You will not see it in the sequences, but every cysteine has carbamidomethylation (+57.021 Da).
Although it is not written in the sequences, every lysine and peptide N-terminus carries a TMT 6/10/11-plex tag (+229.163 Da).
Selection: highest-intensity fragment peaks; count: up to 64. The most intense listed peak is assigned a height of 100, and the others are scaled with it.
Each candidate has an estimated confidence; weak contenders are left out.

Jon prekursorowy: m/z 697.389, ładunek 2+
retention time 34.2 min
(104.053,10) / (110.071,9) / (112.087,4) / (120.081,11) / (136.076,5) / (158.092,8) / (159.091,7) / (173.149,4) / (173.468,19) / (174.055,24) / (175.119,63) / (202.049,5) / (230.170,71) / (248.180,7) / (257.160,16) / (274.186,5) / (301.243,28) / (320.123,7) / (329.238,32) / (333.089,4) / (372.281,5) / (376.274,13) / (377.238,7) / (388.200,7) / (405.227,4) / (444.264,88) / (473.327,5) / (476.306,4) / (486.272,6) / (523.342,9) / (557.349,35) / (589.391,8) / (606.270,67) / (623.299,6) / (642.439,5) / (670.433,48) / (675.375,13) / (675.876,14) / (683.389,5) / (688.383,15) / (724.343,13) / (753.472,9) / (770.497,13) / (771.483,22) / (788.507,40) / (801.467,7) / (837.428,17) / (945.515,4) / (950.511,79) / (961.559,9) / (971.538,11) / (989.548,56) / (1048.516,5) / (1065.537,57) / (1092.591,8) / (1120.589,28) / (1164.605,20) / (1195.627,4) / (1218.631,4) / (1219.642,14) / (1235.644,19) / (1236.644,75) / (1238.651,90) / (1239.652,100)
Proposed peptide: VDLLTW(diox)MVR
Match probability: 0.90
Other possibilities: n/a
Theoretical neutral mass: 1392.7638 Da
Backbone bonds with an ion: 8 of 8
Source protein: Cystathionine beta-synthase (CTHT_0022050, G0S402)
Observed mass: 1392.763 Da
Residues whose order the peaks leave open: none
Fragment annotation:
m/z 104.05: Imm-M
m/z 112.09: Imm-R-NH3
m/z 158.09: y1-NH3
m/z 159.09: Imm-W
m/z 175.12: y1
m/z 230.17: tag ion
m/z 257.16: y2-NH3
m/z 274.19: y2
m/z 301.24: a1
m/z 320.12: internal TW(diox)
m/z 329.24: b1
m/z 388.20: y3-NH3
m/z 405.23: y3
m/z 444.26: b2
m/z 557.35: b3
m/z 606.27: y4-NH3
m/z 623.30: y4
m/z 642.44: a4
m/z 670.43: b4
m/z 688.38: precursor-H2O^2
m/z 724.34: y5
m/z 753.47: b5-H2O
m/z 771.48: b5
m/z 837.43: y6
m/z 950.51: y7
m/z 961.56: a6
m/z 971.54: b6-H2O
m/z 989.55: b6
m/z 1048.52: y8-NH3
m/z 1065.54: y8
m/z 1092.59: a7
m/z 1120.59: b7

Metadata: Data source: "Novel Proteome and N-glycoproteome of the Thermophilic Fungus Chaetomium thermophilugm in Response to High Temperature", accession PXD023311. The sample analysed here came from Thermochaetoides thermophila. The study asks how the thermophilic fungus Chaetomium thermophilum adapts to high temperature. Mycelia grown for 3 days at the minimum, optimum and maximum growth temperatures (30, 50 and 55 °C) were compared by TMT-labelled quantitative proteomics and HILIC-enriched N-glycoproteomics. The sample: strain: CGMCC 3.17990; material: mycelium; medium: CCM medium; time: 3 days growth; temperature: 30, 50 and 55 °C mixed in one TMT set; fraction: 15. Proteins were digested with trypsin. The measurements used Q Exactive Plus as the mass spectrometer and HCD for fragmentation.